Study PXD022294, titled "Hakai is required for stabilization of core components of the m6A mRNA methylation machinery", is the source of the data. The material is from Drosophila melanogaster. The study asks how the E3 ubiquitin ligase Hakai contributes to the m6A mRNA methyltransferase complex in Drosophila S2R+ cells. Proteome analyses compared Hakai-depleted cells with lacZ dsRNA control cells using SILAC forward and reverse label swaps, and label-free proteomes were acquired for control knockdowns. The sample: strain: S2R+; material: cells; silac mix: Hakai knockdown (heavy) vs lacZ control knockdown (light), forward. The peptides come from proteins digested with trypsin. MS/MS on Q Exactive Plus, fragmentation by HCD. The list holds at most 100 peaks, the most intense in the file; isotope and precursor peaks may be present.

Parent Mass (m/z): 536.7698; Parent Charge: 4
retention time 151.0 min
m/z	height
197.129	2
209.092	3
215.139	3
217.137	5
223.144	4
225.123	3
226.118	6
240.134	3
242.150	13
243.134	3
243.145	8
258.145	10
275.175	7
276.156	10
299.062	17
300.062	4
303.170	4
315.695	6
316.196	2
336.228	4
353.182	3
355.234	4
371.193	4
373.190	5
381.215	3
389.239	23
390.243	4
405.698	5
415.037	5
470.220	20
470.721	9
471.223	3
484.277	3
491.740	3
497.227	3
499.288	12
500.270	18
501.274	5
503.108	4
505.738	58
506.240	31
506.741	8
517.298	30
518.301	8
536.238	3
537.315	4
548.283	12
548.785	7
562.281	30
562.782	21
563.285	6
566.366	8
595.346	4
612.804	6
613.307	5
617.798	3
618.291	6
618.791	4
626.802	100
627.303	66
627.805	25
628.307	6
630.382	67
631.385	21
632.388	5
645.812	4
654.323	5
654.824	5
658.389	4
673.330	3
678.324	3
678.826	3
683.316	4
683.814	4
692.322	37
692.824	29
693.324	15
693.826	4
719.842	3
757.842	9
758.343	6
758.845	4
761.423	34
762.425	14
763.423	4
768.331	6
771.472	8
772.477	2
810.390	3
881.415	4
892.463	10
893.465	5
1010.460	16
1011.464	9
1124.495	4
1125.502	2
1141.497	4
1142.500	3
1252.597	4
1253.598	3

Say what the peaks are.
* 276.156 = y2+
* 389.239 = y3+
* 517.298 = y4+
* 630.382 = y5+
* 315.695 = y5++
* 761.423 = y6+
* 381.215 = y6++
* 892.463 = y7+
* 243.145 = b2+
* 673.330 = b6+
* 810.390 = b7+
* 405.698 = b7++
* 470.220 = b8++
* 1010.460 = b9+
* 505.738 = b9++
* 562.281 = b10++
* 1252.597 = b11+
* 626.802 = b11++
* 692.322 = b12++
* 757.842 = b13++
* 258.145 = y2-H2O+
* 499.288 = y4-H2O+
* 500.270 = y4-NH3+
* 226.118 = b2-NH3+
* 497.227 = b9-NH3++
* 617.798 = b11-H2O++
* 618.291 = b11-NH3++
* 683.316 = b12-H2O++
* 215.139 = internal IE-CO
* 225.123 = internal IE-H2O
* 242.150 = internal LQ
* 243.134 = internal IE
* 353.182 = internal QLE-H2O
* 355.234 = internal LQL
* 371.193 = internal QLE
* 373.190 = internal MLQ
* 484.277 = internal LQLE
* 316.196 = y5++ M+1
* 390.243 = y3+ M+1
* 470.721 = b8++ M+1
* 471.223 = b8++ M+2
* 501.274 = y4-NH3+ M+1
* 506.240 = b9++ M+1
* 506.741 = b9++ M+2
* 518.301 = y4+ M+1
* 562.782 = b10++ M+1
* 563.285 = b10++ M+2
* 618.791 = b11-NH3++ M+1
* 627.303 = b11++ M+1
* 627.805 = b11++ M+2
* 628.307 = b11++ M+3
* 631.385 = y5+ M+1
* 632.388 = y5+ M+2
* 683.814 = b12-H2O++ M+1
* 692.824 = b12++ M+1
* 693.324 = b12++ M+2
* 693.826 = b12++ M+3
* 758.343 = b13++ M+1
* 758.845 = b13++ M+2
* 762.425 = y6+ M+1
* 763.423 = y6+ M+2
* 893.465 = y7+ M+1
* 1011.464 = b9+ M+1
* 1253.598 = b11+ M+1

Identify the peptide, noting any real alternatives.
KNPDAFHEAIEMMLQLEK, 99%

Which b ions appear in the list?
b2, b6, b7, b8, b9, b10, b11, b12 and b13.

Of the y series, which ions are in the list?
y2, y3, y4, y5, y6 and y7.